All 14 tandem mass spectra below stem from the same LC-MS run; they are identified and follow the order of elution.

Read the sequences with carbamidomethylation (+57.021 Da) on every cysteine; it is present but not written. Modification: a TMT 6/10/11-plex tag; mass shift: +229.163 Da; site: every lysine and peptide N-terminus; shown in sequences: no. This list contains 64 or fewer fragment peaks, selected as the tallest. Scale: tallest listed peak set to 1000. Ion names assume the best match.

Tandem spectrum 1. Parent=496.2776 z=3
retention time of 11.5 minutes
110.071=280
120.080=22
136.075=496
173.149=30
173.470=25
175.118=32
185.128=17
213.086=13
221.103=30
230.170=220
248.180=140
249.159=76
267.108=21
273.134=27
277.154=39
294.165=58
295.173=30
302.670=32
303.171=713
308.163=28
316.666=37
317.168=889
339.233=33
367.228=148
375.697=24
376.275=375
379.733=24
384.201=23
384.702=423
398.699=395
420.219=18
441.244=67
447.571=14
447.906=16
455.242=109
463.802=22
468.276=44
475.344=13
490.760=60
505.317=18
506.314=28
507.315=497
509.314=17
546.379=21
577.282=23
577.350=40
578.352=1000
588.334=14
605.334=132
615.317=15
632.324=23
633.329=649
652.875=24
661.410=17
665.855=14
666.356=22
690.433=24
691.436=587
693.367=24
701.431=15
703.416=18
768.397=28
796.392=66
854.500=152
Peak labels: 376.28 = y1 +K; 507.32 = y2 +M; 578.35 = y3 +A; 691.44 = y4 +L; 854.50 = y5 +Y; 367.23 = b1 +H; 633.33 = b3 +EH; 317.17 = b3++; 796.39 = b4 +Y; 398.70 = b4++; 455.24 = b5++ +L; 490.76 = b6++ +A; 615.32 = b3-H2O; 308.16 = b3-H2O++; 339.23 = a1; 468.28 = a2; 605.33 = a3; 768.40 = a4; 185.13 = internal LA; 249.16 = internal YL-CO; 267.11 = internal EH; 277.15 = internal YL; 110.07 = imm(H); 136.08 = imm(Y); 230.17 = whole tag
Proposed peptide: HEHYLAMK (confidence 0.99)
Modifications: only the fixed ones
Theoretical neutral mass: 1485.8168 Da
Precursor mass error: -3.9 ppm
Explained intensity: 75%
Bond coverage: 6 of 7
Measured neutral mass: 1485.811 Da
Residues whose order the peaks leave open: E2-H3

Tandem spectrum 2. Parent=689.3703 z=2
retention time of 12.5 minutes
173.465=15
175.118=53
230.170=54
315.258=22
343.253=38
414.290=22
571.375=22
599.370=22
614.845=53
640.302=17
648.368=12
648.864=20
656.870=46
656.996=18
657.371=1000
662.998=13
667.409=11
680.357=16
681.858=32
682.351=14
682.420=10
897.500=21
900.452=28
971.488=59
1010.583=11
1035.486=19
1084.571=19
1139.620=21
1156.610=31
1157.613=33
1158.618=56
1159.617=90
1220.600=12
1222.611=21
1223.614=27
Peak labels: 175.12 = y1 +R; 1035.49 = y9; 343.25 = b1 +L; 414.29 = b2 +A; 599.37 = b4 +GQ; 900.45 = y8-CH4SO; 971.49 = y9-CH4SO; 897.50 = b7-CH4SO; 1010.58 = b8-CH4SO; 1139.62 = b9-CH4SO; 315.26 = a1; 571.38 = a4; 657.37 = prec-CH4SO++; 230.17 = whole tag
Proposed peptide: LAGQM[Oxidation]SQLER (confidence 0.90)
Modifications: oxidation on M5
Theoretical neutral mass: 1376.7285 Da
Precursor mass error: -1.8 ppm
Explained intensity: 71%
Bond coverage: 4 of 9
Measured neutral mass: 1376.726 Da
Residues whose order the peaks leave open: G3-Q4, M5-E9

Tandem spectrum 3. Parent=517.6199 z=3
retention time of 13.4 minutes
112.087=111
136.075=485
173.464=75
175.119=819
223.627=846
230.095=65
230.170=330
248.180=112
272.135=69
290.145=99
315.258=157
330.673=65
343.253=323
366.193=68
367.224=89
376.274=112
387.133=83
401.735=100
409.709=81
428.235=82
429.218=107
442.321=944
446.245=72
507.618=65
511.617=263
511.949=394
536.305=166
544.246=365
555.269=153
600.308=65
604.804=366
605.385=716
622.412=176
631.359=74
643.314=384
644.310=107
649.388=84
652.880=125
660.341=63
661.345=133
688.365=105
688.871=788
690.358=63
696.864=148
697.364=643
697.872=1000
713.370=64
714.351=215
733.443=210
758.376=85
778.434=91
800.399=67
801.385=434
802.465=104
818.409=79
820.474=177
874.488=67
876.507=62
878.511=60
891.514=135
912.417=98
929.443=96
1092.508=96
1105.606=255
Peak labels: 175.12 = y1 +R; 290.15 = y2 +D; 446.25 = y3 +R; 223.63 = y3++; 660.34 = y5 +VD; 330.67 = y5++; 366.19 = y6++ +A; 818.41 = y7 +S; 409.71 = y7++; 555.27 = y9++ +YQ; 604.80 = y10++ +V; 343.25 = b1 +I; 442.32 = b2 +V; 605.39 = b3 +Y; 733.44 = b4 +Q; 820.47 = b5 +S; 891.51 = b6 +A; 1105.61 = b8 +VD; 631.36 = b9++ +R; 688.87 = b10++ +D; 272.14 = y2-H2O; 428.24 = y3-H2O; 429.22 = y3-NH3; 544.25 = y4-NH3; 643.31 = y5-NH3; 713.37 = y6-H2O; 714.35 = y6-NH3; 800.40 = y7-H2O; 801.39 = y7-NH3; 929.44 = y8-NH3; 1092.51 = y9-NH3; 802.47 = b5-H2O; 874.49 = b6-NH3; 315.26 = a1; 511.62 = prec-H2O+++; 511.95 = prec-NH3+++; 112.09 = imm(R-NH3); 136.08 = imm(Y); 230.17 = whole tag
Proposed peptide: IVYQSAVDRDR (confidence 0.99)
Modifications: only the fixed ones
Theoretical neutral mass: 1549.8415 Da
Precursor mass error: -2.4 ppm
Explained intensity: 72%
Bond coverage: 9 of 10
Measured neutral mass: 1549.838 Da
Residues whose order the peaks leave open: V7-D8

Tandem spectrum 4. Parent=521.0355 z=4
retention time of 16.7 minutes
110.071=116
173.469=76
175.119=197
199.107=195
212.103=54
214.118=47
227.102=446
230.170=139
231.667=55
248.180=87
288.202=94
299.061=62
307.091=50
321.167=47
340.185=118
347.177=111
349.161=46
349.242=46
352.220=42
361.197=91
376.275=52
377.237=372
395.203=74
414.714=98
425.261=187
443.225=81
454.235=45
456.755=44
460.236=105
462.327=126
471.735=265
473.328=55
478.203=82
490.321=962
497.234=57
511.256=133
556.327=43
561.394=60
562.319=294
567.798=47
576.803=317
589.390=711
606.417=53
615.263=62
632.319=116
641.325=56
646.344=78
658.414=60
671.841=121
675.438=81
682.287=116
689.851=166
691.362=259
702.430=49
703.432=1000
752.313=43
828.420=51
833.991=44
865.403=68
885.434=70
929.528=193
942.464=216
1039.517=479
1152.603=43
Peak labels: 175.12 = y1 +R; 288.20 = y2 +L; 425.26 = y3 +H; 562.32 = y4 +H; 691.36 = y5 +E; 828.42 = y6 +H; 414.71 = y6++; 885.43 = y7 +G; 443.23 = y7++; 942.46 = y8 +G; 471.74 = y8++; 1039.52 = y9 +P; 347.18 = y9+++; 1152.60 = y10 +L; 576.80 = y10++; 641.33 = y11++ +E; 689.85 = y12++ +P; 460.24 = y12+++; 377.24 = b1 +F; 490.32 = b2 +I; 589.39 = b3 +V; 703.43 = b4 +N; 929.53 = b6 +PE; 511.26 = y9-H2O++; 567.80 = y10-H2O++; 632.32 = y11-H2O++; 349.24 = a1; 462.33 = a2; 561.39 = a3; 675.44 = a4; 199.11 = internal PE-CO; 212.10 = internal NP; 214.12 = internal VN; 227.10 = internal PE; 340.19 = internal PEL; 349.16 = internal PGGH; 478.20 = internal PGGHE; 615.26 = internal PGGHEH; 110.07 = imm(H); 230.17 = whole tag
Proposed peptide: FIVNPELPGGHEHHLR (confidence 0.99)
Modifications: only the fixed ones
Theoretical neutral mass: 2080.1169 Da
Precursor mass error: -1.9 ppm
Explained intensity: 85%
Bond coverage: 15 of 15
Measured neutral mass: 2080.113 Da
Residues whose order the peaks leave open: none

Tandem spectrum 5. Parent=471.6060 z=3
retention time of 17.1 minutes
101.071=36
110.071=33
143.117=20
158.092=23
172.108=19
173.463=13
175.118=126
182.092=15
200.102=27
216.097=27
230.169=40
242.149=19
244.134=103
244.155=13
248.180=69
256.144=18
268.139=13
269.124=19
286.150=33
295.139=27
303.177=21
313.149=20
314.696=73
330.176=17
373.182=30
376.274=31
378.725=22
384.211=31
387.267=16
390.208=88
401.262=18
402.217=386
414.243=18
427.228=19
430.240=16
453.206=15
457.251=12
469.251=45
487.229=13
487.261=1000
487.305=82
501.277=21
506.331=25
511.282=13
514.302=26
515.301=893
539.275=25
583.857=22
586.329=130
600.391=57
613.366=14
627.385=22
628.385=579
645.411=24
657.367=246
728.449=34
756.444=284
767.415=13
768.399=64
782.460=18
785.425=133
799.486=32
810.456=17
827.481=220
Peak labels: 175.12 = y1 +R; 303.18 = y2 +Q; 390.21 = y3 +S; 487.26 = y4 +P; 244.13 = y4++; 586.33 = y5 +V; 657.37 = y6 +A; 785.43 = y7 +Q; 402.22 = b2 +GD; 515.30 = b3 +I; 628.39 = b4 +I; 756.44 = b5 +Q; 827.48 = b6 +A; 158.09 = y1-NH3; 286.15 = y2-NH3; 373.18 = y3-NH3; 469.25 = y4-H2O; 767.42 = y7-H2O; 768.40 = y7-NH3; 384.21 = b2-H2O; 810.46 = b6-NH3; 487.31 = a3; 600.39 = a4; 728.45 = a5; 799.49 = a6; 172.11 = internal QA-CO; 200.10 = internal QA; 216.10 = internal SQ; 242.15 = internal IQ; 295.14 = internal PSQ-H2O; 313.15 = internal PSQ; 101.07 = imm(Q); 230.17 = whole tag
Proposed peptide: GDIIQAVPSQR (confidence 0.99)
Modifications: only the fixed ones
Theoretical neutral mass: 1411.7986 Da
Precursor mass error: -1.7 ppm
Explained intensity: 88%
Bond coverage: 9 of 10
Measured neutral mass: 1411.796 Da
Residues whose order the peaks leave open: G1-D2

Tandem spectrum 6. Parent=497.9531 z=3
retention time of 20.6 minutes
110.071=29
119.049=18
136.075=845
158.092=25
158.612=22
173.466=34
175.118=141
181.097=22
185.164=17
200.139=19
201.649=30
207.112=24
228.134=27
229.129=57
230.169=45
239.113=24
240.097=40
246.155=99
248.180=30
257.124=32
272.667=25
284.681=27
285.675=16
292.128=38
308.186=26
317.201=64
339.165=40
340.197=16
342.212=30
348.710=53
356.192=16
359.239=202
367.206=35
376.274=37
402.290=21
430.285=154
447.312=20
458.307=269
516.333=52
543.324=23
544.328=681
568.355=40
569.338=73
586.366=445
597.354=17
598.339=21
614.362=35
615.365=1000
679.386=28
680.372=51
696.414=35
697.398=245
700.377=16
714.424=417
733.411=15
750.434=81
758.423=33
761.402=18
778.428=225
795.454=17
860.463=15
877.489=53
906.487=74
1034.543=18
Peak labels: 175.12 = y1 +R; 246.16 = y2 +A; 359.24 = y3 +I; 458.31 = y4 +V; 586.37 = y5 +Q; 714.42 = y6 +Q; 877.49 = y7 +Y; 317.20 = b1 +S; 430.29 = b2 +L; 544.33 = b3 +N; 615.37 = b4 +A; 778.43 = b5 +Y; 906.49 = b6 +Q; 1034.54 = b7 +Q; 158.09 = y1-NH3; 229.13 = y2-NH3; 342.21 = y3-NH3; 569.34 = y5-NH3; 697.40 = y6-NH3; 860.46 = y7-NH3; 597.35 = b4-H2O; 598.34 = b4-NH3; 761.40 = b5-NH3; 402.29 = a2; 516.33 = a3; 750.43 = a5; 200.14 = internal LN-CO; 228.13 = internal LN; 257.12 = internal QQ; 292.13 = internal YQ; 356.19 = internal QQV; 136.08 = imm(Y); 230.17 = whole tag
Proposed peptide: SLNAYQQVIAR (confidence 0.99)
Modifications: only the fixed ones
Theoretical neutral mass: 1490.8408 Da
Precursor mass error: -2.2 ppm
Explained intensity: 86%
Bond coverage: 10 of 10
Measured neutral mass: 1490.837 Da
Residues whose order the peaks leave open: none

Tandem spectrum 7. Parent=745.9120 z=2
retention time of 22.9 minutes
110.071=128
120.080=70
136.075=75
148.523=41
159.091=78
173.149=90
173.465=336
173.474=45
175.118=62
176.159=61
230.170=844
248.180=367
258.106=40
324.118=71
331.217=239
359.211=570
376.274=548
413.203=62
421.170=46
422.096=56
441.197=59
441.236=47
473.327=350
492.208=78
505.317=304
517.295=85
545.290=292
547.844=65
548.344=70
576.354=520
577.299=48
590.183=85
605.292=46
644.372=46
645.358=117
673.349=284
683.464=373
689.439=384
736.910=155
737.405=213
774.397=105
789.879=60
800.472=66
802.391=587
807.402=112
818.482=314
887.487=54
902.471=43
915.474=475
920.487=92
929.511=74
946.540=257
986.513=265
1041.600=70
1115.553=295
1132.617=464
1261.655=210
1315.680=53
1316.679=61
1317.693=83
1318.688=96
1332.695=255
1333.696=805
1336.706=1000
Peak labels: 376.27 = y1 +K; 505.32 = y2 +E; 576.35 = y3 +A; 689.44 = y4 +I; 818.48 = y5 +E; 946.54 = y6 +Q; 1132.62 = y7 +W; 359.21 = b1 +E; 545.29 = b2 +W; 673.35 = b3 +Q; 802.39 = b4 +E; 915.47 = b5 +I; 986.51 = b6 +A; 1115.55 = b7 +E; 800.47 = y5-H2O; 929.51 = y6-NH3; 331.22 = a1; 517.30 = a2; 645.36 = a3; 774.40 = a4; 736.91 = prec-H2O++; 737.41 = prec-NH3++; 258.11 = internal QE; 159.09 = imm(W); 230.17 = whole tag
Proposed peptide: EWQEIAEK (confidence 0.99)
Modifications: only the fixed ones
Theoretical neutral mass: 1489.8182 Da
Precursor mass error: -5.9 ppm
Explained intensity: 57%
Bond coverage: 7 of 7
Measured neutral mass: 1489.809 Da
Residues whose order the peaks leave open: none

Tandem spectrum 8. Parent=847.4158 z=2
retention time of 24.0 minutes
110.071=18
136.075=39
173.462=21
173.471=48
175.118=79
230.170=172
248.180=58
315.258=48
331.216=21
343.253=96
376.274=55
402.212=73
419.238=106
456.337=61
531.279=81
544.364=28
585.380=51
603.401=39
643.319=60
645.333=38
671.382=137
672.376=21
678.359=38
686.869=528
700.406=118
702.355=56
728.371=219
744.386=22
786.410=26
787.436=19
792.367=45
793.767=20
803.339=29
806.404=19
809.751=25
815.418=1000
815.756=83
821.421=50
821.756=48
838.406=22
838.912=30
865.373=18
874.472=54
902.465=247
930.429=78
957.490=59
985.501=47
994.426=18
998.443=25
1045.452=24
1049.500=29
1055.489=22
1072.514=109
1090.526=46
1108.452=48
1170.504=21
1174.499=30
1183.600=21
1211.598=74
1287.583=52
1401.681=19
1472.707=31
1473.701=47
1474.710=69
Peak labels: 175.12 = y1 +R; 419.24 = y3 +PF; 645.33 = y5 +PE; 792.37 = y6 +M[Oxidation]; 994.43 = y8 +SD; 343.25 = b1 +L; 456.34 = b2 +L; 585.38 = b3 +E; 700.41 = b4 +D; 787.44 = b5 +S; 902.47 = b6 +D; 1049.50 = b7 +M[Oxidation]; 402.21 = y3-NH3; 728.37 = y6-CH4SO; 930.43 = y8-CH4SO; 1045.45 = y9-CH4SO; 1174.50 = y10-CH4SO; 1287.58 = y11-CH4SO; 985.50 = b7-CH4SO; 1211.60 = b9-CH4SO; 315.26 = a1; 874.47 = a6; 815.42 = prec-CH4SO++; 838.41 = prec-H2O++; 230.17 = whole tag; 838.91 = prec-H2O++ isotope
Proposed peptide: LLEDSDM[Oxidation]PEPFR (confidence 0.99)
Modifications: oxidation on M7
Theoretical neutral mass: 1692.8232 Da
Precursor mass error: -3.6 ppm
Explained intensity: 57%
Bond coverage: 9 of 11
Measured neutral mass: 1692.817 Da
Residues whose order the peaks leave open: P8-E9, P10-F11

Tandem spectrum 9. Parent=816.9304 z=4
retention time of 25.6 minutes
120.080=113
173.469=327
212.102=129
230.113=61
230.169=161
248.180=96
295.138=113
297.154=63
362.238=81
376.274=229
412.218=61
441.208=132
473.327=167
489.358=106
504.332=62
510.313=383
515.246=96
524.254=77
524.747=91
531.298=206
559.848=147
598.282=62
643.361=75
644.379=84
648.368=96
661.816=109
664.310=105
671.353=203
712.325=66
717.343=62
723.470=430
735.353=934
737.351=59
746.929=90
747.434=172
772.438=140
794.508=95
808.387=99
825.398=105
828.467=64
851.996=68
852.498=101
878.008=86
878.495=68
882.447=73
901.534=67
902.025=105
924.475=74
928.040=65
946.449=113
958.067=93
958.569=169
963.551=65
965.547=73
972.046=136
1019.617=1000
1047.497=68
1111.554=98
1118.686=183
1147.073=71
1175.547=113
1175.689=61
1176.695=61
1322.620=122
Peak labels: 376.27 = y1 +K; 489.36 = y2 +I; 723.47 = y4 +PH; 362.24 = y4++; 794.51 = y5 +A; 1019.62 = y7 +PQ; 510.31 = y7++; 1118.69 = y8 +V; 559.85 = y8++; 972.05 = y16++; 648.37 = y16+++; 664.31 = b4; 735.35 = b5 +A; 946.45 = b7 +PN; 1047.50 = b8 +T; 1175.55 = b9 +Q; 1322.62 = b10 +F; 671.35 = b5-CH4SO; 717.34 = b5-H2O; 882.45 = b7-CH4SO; 1111.55 = b9-CH4SO; 212.10 = internal PN; 230.11 = internal TQ; 297.15 = internal PQA; 412.22 = internal PSLN; 441.21 = internal PNTQ; 598.28 = internal PSLNAD; 120.08 = imm(F); 230.17 = whole tag
Proposed peptide: M[Oxidation]GETAPNTQFPSLNADNIVPQAPHIK (confidence 0.90)
Modifications: oxidation on M1
Theoretical neutral mass: 3263.7014 Da
Precursor mass error: -2.7 ppm
Explained intensity: 61%
Bond coverage: 12 of 25
Measured neutral mass: 3263.692 Da
Residues whose order the peaks leave open: M1-T4, P6-N7, P11-I18, P20-Q21, P23-H24

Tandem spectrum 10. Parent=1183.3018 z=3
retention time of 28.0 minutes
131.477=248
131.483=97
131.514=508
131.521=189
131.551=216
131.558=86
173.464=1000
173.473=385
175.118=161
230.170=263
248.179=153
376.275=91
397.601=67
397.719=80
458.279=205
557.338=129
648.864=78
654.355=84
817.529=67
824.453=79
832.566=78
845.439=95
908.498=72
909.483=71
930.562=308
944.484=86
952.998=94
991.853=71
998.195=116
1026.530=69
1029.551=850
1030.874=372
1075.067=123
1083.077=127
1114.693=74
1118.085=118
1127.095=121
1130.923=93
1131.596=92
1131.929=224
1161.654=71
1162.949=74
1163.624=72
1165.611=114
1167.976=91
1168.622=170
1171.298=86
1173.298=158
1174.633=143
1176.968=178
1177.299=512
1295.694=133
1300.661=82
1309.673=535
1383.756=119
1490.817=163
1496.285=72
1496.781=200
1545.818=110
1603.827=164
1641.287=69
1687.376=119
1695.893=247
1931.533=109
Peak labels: 175.12 = y1 +R; 557.34 = y5; 845.44 = y8 +SSN; 648.86 = y12++; 1383.76 = y13 +S; 1029.55 = y18++; 1309.67 = y24++; 1545.82 = y26++ +KD; 1030.87 = y26+++; 458.28 = b2 +LD; 930.56 = b4 +KD; 1161.65 = b7 +SSG; 1490.82 = b10 +TID; 953.00 = b13++ +REE; 1026.53 = b14++ +F; 1083.08 = b15++ +L; 1295.69 = b19++; 1496.29 = b23++; 1687.38 = b27++; 654.36 = y6-NH3; 1300.66 = y24-H2O++; 944.48 = b13-NH3++; 1118.09 = b16-NH3++; 1174.63 = b17-NH3++; 1177.30 = prec-H2O+++; 230.17 = whole tag; 1496.78 = b23++ isotope
Proposed peptide: LDKDSSGTIDREEFLSLPQISSNPLATR (confidence 0.90)
Modifications: only the fixed ones
Theoretical neutral mass: 3546.8935 Da
Precursor mass error: -2.8 ppm
Explained intensity: 47%
Bond coverage: 12 of 27
Measured neutral mass: 3546.884 Da
Residues whose order the peaks leave open: L1-D2, K3-D4, S5-G7, T8-D10, R11-E13, L17-Q19, S21-N23, P24-T27

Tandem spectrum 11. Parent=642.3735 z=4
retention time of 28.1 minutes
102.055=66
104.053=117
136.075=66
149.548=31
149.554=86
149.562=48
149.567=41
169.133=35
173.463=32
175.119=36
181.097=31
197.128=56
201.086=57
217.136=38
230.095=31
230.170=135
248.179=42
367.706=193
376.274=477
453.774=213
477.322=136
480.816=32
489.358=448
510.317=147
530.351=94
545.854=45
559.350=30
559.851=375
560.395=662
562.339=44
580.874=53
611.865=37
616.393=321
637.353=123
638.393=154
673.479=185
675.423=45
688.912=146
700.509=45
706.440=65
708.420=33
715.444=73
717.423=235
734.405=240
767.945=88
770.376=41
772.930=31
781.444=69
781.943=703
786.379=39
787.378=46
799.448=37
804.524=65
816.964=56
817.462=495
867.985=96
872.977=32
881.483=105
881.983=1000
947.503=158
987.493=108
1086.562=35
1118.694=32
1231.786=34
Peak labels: 376.27 = y1 +K; 489.36 = y2 +L; 560.40 = y3 +A; 673.48 = y4 +I; 804.52 = y5 +M; 700.51 = b2 +KL; 480.82 = b4++ +PY; 530.35 = b5++ +V; 580.87 = b6++ +T; 638.39 = b7++ +D; 688.91 = b8++ +T; 717.42 = b9++ +G; 781.94 = b10++ +E; 817.46 = b11++ +A; 881.98 = b12++ +E; 947.50 = b13++ +M; 637.35 = y10-H2O++; 708.42 = b9-H2O++; 872.98 = b12-H2O++; 201.09 = internal EA; 102.06 = imm(E); 104.05 = imm(M); 136.08 = imm(Y); 230.17 = whole tag
Proposed peptide: KLPYVTDTGEAEMIALK (confidence 0.99)
Modifications: only the fixed ones
Theoretical neutral mass: 2565.4696 Da
Precursor mass error: -1.8 ppm
Explained intensity: 63%
Bond coverage: 14 of 16
Measured neutral mass: 2565.465 Da
Residues whose order the peaks leave open: K1-L2, P3-Y4

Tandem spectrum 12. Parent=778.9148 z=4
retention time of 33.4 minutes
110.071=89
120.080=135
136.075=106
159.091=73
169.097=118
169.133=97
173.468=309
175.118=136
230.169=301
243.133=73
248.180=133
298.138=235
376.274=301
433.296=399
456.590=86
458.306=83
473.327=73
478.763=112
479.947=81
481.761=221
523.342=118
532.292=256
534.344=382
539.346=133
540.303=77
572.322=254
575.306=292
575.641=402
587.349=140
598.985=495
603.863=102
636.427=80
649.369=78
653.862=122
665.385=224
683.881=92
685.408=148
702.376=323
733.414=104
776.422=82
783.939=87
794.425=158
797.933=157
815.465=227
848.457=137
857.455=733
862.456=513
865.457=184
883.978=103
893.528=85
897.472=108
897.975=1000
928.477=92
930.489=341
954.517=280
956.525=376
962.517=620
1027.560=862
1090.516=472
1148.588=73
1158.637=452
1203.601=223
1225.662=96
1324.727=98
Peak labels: 376.27 = y1 +K; 433.30 = y2 +G; 534.34 = y3 +T; 665.39 = y4 +M; 794.43 = y5 +E; 865.46 = y6 +A; 962.52 = y7 +P; 481.76 = y7++; 1158.64 = y9 +PV; 572.32 = b4; 685.41 = b5 +L; 857.46 = b7 +GD; 956.53 = b8 +V; 1027.56 = b9 +A; 1225.66 = b11 +PT; 1324.73 = b12 +V; 776.42 = y5-H2O; 298.14 = internal PAE; 540.30 = internal PTVLE; 230.17 = whole tag
Proposed peptide: EGGVLGDVAPTVLEAM[Oxidation]GLPVPAEMTGK (confidence 0.90)
Modifications: oxidation on M16
Theoretical neutral mass: 3111.6602 Da
Precursor mass error: -9.6 ppm
Explained intensity: 43%
Bond coverage: 15 of 26
Measured neutral mass: 3111.630 Da
Residues whose order the peaks leave open: E1-V4, G6-D7, P10-T11, L13-L18, P19-V20

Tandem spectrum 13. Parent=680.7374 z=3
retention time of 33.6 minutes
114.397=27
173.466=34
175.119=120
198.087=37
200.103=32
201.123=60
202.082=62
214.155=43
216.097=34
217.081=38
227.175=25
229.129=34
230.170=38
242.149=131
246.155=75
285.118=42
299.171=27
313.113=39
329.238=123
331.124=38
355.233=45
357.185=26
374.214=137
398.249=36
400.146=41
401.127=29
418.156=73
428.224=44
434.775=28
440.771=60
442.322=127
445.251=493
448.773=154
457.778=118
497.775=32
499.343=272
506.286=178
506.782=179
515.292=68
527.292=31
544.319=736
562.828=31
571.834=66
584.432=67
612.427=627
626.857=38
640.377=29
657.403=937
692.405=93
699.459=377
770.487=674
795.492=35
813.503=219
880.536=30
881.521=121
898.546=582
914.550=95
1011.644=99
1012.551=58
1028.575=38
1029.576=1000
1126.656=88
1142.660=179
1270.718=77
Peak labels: 175.12 = y1 +R; 246.16 = y2 +A; 374.21 = y3 +Q; 445.25 = y4 +A; 544.32 = y5 +V; 657.40 = y6 +L; 770.49 = y7 +L; 898.55 = y8 +Q; 1126.66 = y10 +DI; 329.24 = b1 +V; 442.32 = b2 +L; 499.34 = b3 +G; 612.43 = b4 +L; 699.46 = b5 +S; 813.50 = b6 +N; 914.55 = b7 +T; 1029.58 = b8 +D; 1142.66 = b9 +I; 1270.72 = b10 +Q; 229.13 = y2-NH3; 357.19 = y3-NH3; 428.22 = y4-NH3; 527.29 = y5-NH3; 640.38 = y6-NH3; 881.52 = y8-NH3; 795.49 = b6-H2O; 1012.55 = b8-NH3; 584.43 = a4; 198.09 = internal NT-H2O; 200.10 = internal AQ; 201.12 = internal LS; 202.08 = internal SN; 214.16 = internal IQ-CO; 216.10 = internal NT; 217.08 = internal TD; 227.18 = internal LL; 242.15 = internal IQ; 299.17 = internal VAQ; 313.11 = internal NTD-H2O; 331.12 = internal NTD; 355.23 = internal IQL; 418.16 = internal SNTD; 230.17 = whole tag
Proposed peptide: VLGLSNTDIQLLVAQAR (confidence 0.99)
Modifications: only the fixed ones
Theoretical neutral mass: 2039.1942 Da
Precursor mass error: -1.9 ppm
Explained intensity: 85%
Bond coverage: 16 of 16
Measured neutral mass: 2039.190 Da
Residues whose order the peaks leave open: none

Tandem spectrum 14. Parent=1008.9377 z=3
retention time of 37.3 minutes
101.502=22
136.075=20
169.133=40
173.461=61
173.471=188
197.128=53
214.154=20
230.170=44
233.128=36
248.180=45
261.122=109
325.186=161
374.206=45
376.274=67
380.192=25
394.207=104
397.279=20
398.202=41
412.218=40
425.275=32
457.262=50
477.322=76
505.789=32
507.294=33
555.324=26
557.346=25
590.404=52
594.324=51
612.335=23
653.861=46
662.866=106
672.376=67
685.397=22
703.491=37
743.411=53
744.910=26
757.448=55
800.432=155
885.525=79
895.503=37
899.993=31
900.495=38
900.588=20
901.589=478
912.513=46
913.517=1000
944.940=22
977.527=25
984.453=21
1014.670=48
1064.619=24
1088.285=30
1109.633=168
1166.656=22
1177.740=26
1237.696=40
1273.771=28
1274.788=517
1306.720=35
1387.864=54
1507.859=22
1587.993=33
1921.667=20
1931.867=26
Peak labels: 376.27 = y1 +K; 477.32 = y2 +T; 590.40 = y3 +I; 703.49 = y4 +L; 901.59 = y6 +PT; 1014.67 = y7 +I; 1177.74 = y8 +Y; 1274.79 = y9 +P; 1387.86 = y10 +L; 1587.99 = y12 +SL; 557.35 = b3 +DLV; 672.38 = b4 +D; 743.41 = b5 +A; 800.43 = b6 +G; 913.52 = b7 +L; 1109.63 = b9 +PV; 1237.70 = b10 +Q; 895.50 = b7-H2O; 1306.72 = b11-H2O; 885.53 = a7; 169.13 = internal PV-CO; 197.13 = internal PV; 233.13 = internal PY-CO; 261.12 = internal PY; 325.19 = internal PVQ; 374.21 = internal LPY; 412.22 = internal PVQS; 425.28 = internal IPTL; 612.34 = internal PVQSIS; 136.08 = imm(Y); 230.17 = whole tag
Proposed peptide: DLVDAGLPVQSISLLPYIPTLITK (confidence 0.99)
Modifications: only the fixed ones
Theoretical neutral mass: 3023.7928 Da
Precursor mass error: -0.5 ppm
Explained intensity: 73%
Bond coverage: 17 of 23
Measured neutral mass: 3023.791 Da
Residues whose order the peaks leave open: D1-V3, P8-V9, S11-I12, S13-L14, P19-T20

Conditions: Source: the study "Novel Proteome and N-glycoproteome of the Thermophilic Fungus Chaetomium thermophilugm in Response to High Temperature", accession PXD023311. The sample material stems from Thermochaetoides thermophila. Sample conditions: strain: CGMCC 3.17990; material: mycelium; medium: CCM medium; time: 3 days growth; temperature: 30, 50 and 55 °C mixed in one TMT set; fraction: 7. Enzymatic digestion was performed using trypsin. For these measurements the instrument was Q Exactive Plus and fragmentation was done by HCD.